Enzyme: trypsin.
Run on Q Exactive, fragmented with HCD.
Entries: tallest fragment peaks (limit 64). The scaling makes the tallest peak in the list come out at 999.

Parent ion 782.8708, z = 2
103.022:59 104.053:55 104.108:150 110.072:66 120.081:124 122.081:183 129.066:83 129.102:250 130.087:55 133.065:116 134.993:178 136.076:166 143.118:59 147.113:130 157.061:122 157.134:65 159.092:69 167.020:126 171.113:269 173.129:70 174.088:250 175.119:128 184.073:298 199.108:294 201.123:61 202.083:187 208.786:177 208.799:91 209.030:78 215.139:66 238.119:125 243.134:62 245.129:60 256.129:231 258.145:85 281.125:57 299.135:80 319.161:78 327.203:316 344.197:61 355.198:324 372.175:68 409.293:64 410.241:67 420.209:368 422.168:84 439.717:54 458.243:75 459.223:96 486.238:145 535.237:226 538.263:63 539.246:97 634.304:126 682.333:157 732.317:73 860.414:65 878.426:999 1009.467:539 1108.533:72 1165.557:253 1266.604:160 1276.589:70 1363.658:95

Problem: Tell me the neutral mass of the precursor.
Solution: 1563.727 Da, i.e. (m/z − 1.00728) × 2.

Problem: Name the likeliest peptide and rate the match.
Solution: NSPTGVMPFVDTGDK
Confidence: 0.99

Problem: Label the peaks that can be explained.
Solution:
- 147.113: y1
- 319.161: y3
- 420.209: y4
- 535.237: y5
- 634.304: y6
- 878.426: y8
- 439.717: y8^2
- 1009.467: y9
- 1108.533: y10
- 1165.557: y11
- 1266.604: y12
- 1363.658: y13
- 682.333: y13^2
- 202.083: b2
- 299.135: b3
- 129.102: y1-H2O
- 130.087: y1-NH3
- 860.414: y8-H2O
- 184.073: b2-H2O
- 281.125: b3-H2O
- 538.263: b6-H2O
- 539.246: b6-NH3
- 174.088: a2
- 171.113: internal PT-CO
- 199.108: internal PT
- 238.119: internal PTG-H2O
- 245.129: internal PF
- 256.129: internal PTG
- 258.145: internal TGV
- 344.197: internal PFV
- 355.198: internal PTGV
- 459.223: internal PFVD
- 486.238: internal PTGVM
- 104.053: Imm-M
- 120.081: Imm-F

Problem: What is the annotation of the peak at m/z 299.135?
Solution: m/z 299.135 corresponds to b3, i.e. the first 3 residues (NSP), charge 1+.

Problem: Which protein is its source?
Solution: Glutathione transferase (A0A1I8I051), residues 196 to 210; number of other genes with the same peptide: 3.